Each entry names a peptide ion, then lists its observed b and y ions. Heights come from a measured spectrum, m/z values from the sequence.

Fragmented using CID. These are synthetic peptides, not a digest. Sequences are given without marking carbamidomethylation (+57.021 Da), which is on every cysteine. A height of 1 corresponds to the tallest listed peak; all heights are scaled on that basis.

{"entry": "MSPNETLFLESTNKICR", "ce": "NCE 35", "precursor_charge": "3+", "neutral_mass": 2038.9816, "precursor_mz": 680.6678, "m_z": [219.080, 634.327, 741.393, 805.914, 862.935, 911.462, 954.978], "h": [0.024, 0.048, 0.071, 0.048, 0.071, 1.000, 0.286], "ion": ["b2", "y10++", "y12++", "y13++", "y14++", "y15++", "y16++"]}

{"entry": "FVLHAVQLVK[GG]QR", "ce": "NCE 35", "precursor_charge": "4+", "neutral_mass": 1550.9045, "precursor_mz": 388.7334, "m_z": [175.119, 247.144, 249.147, 273.161, 284.666, 303.178, 322.696, 334.200, 352.549, 360.228, 379.238, 398.229, 417.252, 435.930, 443.267, 454.771, 459.938, 468.953, 492.801, 497.287, 504.305, 528.320, 545.315, 568.324, 596.849, 644.384, 667.393, 757.468, 795.451, 908.535], "h": [0.050, 0.120, 0.050, 0.090, 0.010, 0.200, 0.050, 0.020, 0.010, 0.320, 0.080, 0.210, 0.210, 1.000, 0.070, 0.230, 0.020, 0.260, 0.020, 0.020, 0.030, 0.070, 0.470, 0.010, 0.060, 0.060, 0.020, 0.010, 0.050, 0.020], "ion": ["y1", "b2", "b4++", "y3++", "b5++", "y2", "y4++", "b6++", "y8+++", "b3", "y5++", "b7++", "b10+++", "y10+++", "y6++", "b8++", "b11+++", "y11+++", "y7++", "b4", "b9++", "y8++", "y3", "b5", "y9++", "y4", "b6", "y5", "b7", "b8"]}

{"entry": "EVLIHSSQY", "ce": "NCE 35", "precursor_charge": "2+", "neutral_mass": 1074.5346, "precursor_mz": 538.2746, "m_z": [182.081, 229.118, 296.676, 310.140, 311.135, 342.202, 383.708, 397.172, 424.219, 447.738, 455.286, 473.753, 484.204, 592.345, 621.263, 679.377, 734.347, 766.409, 847.431, 894.468], "h": [1.000, 0.146, 0.021, 0.188, 0.021, 0.062, 0.042, 0.042, 0.208, 0.458, 0.083, 0.021, 0.104, 0.083, 0.396, 0.042, 0.229, 0.146, 0.521, 0.688], "ion": ["y1", "b2", "b5++", "y2", "y5++", "b3", "b7++", "y3", "y7++", "b8++", "b4", "y8++", "y4", "b5", "y5", "b6", "y6", "b7", "y7", "b8"]}

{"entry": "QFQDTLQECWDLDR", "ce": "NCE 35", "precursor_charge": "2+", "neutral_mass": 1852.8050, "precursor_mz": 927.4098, "m_z": [290.146, 403.230, 404.193, 518.257, 519.220, 620.267, 668.304, 704.336, 725.817, 733.352, 789.846, 861.410, 863.380, 864.367, 990.453, 993.409, 1121.468, 1150.483, 1234.552, 1335.600, 1336.563, 1450.627, 1451.590, 1564.674, 1578.685, 1679.701], "h": [0.053, 0.132, 0.053, 0.368, 0.079, 0.053, 0.053, 0.368, 0.053, 0.105, 0.211, 0.211, 0.342, 0.816, 0.105, 1.000, 0.974, 0.079, 0.474, 0.316, 0.158, 0.316, 0.158, 0.053, 0.132, 0.053], "ion": ["y2", "y3", "b3", "y4", "b4", "b5", "y10++", "y5", "y11++", "b6", "y12++", "b7", "y13++", "y6", "b8", "y7", "y8", "b9", "y9", "y10", "b10", "y11", "b11", "b12", "y12", "b13"]}

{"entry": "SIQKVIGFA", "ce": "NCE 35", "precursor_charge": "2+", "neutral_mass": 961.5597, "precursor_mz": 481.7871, "m_z": [201.123, 237.123, 294.145, 317.700, 329.182, 363.729, 381.729, 407.229, 437.263, 438.271, 457.277, 506.297, 556.345, 634.392, 669.429, 726.451, 762.451, 873.519], "h": [0.400, 0.070, 0.280, 0.020, 0.110, 0.020, 0.580, 0.160, 0.930, 0.070, 0.040, 0.030, 0.160, 0.400, 0.700, 0.090, 1.000, 0.070], "ion": ["b2", "y2", "y3", "y6++", "b3", "b7++", "y7++", "y4", "b8++", "y8++", "b4", "y5", "b5", "y6", "b6", "b7", "y7", "b8"]}

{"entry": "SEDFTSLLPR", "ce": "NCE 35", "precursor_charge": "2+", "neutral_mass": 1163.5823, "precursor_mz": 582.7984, "m_z": [175.119, 217.082, 272.172, 332.109, 385.256, 474.761, 479.177, 498.340, 667.257, 686.420, 780.341, 833.488, 893.425, 948.515, 990.478], "h": [0.050, 0.170, 1.000, 0.230, 0.920, 0.020, 0.200, 0.230, 0.090, 0.570, 0.340, 0.220, 0.660, 0.600, 0.020], "ion": ["y1", "b2", "y2", "b3", "y3", "y8++", "b4", "y4", "b6", "y6", "b7", "y7", "b8", "y8", "b9"]}

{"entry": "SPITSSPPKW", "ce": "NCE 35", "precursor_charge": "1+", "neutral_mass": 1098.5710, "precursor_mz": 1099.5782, "m_z": [333.192, 399.224, 430.245, 527.298, 614.330, 670.341, 701.362, 802.409, 895.488, 915.493, 1012.546], "h": [0.020, 0.010, 0.050, 1.000, 0.130, 0.010, 0.050, 0.150, 0.080, 0.040, 0.020], "ion": ["y2", "b4", "y3", "y4", "y5", "b7", "y6", "y7", "b9", "y8", "y9"]}

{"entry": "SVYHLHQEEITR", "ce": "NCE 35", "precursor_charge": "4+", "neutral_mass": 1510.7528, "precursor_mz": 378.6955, "m_z": [175.119, 187.108, 276.167, 332.163, 369.190, 388.201, 389.251, 442.558, 475.581, 497.741, 513.272, 518.293, 562.262], "h": [0.010, 0.060, 0.150, 0.030, 0.030, 0.020, 0.090, 1.000, 0.110, 0.050, 0.030, 0.050, 0.290], "ion": ["y1", "b2", "y2", "b8+++", "b6++", "y6++", "y3", "y10+++", "y11+++", "b8++", "y8++", "y4", "b9++"]}

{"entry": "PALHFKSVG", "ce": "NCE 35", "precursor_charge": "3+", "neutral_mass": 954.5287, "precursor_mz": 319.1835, "m_z": [169.097, 175.108, 210.124, 262.140, 269.155, 282.181, 283.658, 337.685, 347.705, 390.235, 391.221, 394.227, 419.240, 429.745, 440.756, 537.303, 566.309], "h": [0.114, 0.029, 0.571, 0.086, 0.257, 0.057, 0.057, 0.257, 0.114, 0.143, 0.229, 0.229, 0.171, 1.000, 0.400, 0.400, 0.057], "ion": ["b2", "y2", "b4++", "y3", "y5++", "b3", "b5++", "y6++", "b6++", "y4", "b7++", "y7++", "b4", "y8++", "b8++", "y5", "b5"]}

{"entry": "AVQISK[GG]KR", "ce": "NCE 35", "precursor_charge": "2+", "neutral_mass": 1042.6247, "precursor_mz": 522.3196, "m_z": [171.113, 175.119, 299.171, 303.214, 316.696, 371.216, 373.238, 412.255, 435.264, 437.267, 486.801, 499.287, 545.352, 632.384, 741.425, 745.468, 869.520, 873.526], "h": [0.100, 0.180, 0.500, 0.130, 0.040, 0.060, 0.130, 0.140, 0.060, 0.860, 0.350, 0.230, 0.200, 1.000, 0.070, 0.700, 0.090, 0.310], "ion": ["b2", "y1", "b3", "y2", "y4++", "b6++", "y5++", "b4", "b7++", "y6++", "y7++", "b5", "y3", "y4", "b6", "y5", "b7", "y6"]}

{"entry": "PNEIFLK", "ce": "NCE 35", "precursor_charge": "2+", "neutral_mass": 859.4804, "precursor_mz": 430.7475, "m_z": [147.113, 212.103, 260.197, 260.678, 325.200, 341.146, 382.221, 407.265, 454.230, 520.349, 601.298, 649.392, 714.382, 763.435], "h": [0.240, 0.400, 0.210, 0.050, 0.010, 0.350, 0.020, 0.490, 0.210, 0.410, 0.220, 0.870, 0.190, 1.000], "ion": ["y1", "b2", "y2", "y4++", "y5++", "b3", "y6++", "y3", "b4", "y4", "b5", "y5", "b6", "y6"]}

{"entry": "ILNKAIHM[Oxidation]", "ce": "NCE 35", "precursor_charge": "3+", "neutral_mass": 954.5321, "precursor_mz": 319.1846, "m_z": [166.053, 227.175, 244.120, 270.679, 303.112, 308.168, 365.189, 395.750, 416.196, 421.731, 487.233], "h": [0.050, 0.100, 0.050, 0.010, 0.030, 0.010, 0.530, 0.070, 0.040, 1.000, 0.030], "ion": ["y1", "b2", "y4++", "b5++", "y2", "y5++", "y6++", "b7++", "y3", "y7++", "y4"]}

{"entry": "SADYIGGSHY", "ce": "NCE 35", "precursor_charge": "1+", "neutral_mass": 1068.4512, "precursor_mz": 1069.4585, "m_z": [319.140, 406.172, 437.167, 463.194, 520.215, 550.251, 607.272, 633.299, 664.294, 751.326, 796.362, 888.385, 911.389, 982.427], "h": [0.170, 0.110, 0.030, 0.150, 0.770, 0.030, 0.020, 0.320, 0.040, 0.130, 1.000, 0.840, 0.300, 0.020], "ion": ["y2", "y3", "b4", "y4", "y5", "b5", "b6", "y6", "b7", "b8", "y7", "b9", "y8", "y9"]}

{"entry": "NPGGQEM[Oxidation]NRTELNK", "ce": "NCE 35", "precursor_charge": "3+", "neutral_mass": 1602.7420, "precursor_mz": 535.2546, "m_z": [212.103, 252.145, 374.240, 437.741, 454.204, 500.717, 511.258, 575.780, 604.330, 639.809, 668.320, 672.304, 696.830, 729.326, 745.357], "h": [0.111, 0.111, 0.074, 0.111, 0.037, 0.185, 0.148, 0.482, 0.074, 0.111, 0.815, 0.037, 1.000, 0.074, 0.111], "ion": ["b2", "y4++", "y3", "y7++", "b5", "b9++", "y8++", "y9++", "y5", "y10++", "y11++", "b12++", "y12++", "b13++", "y13++"]}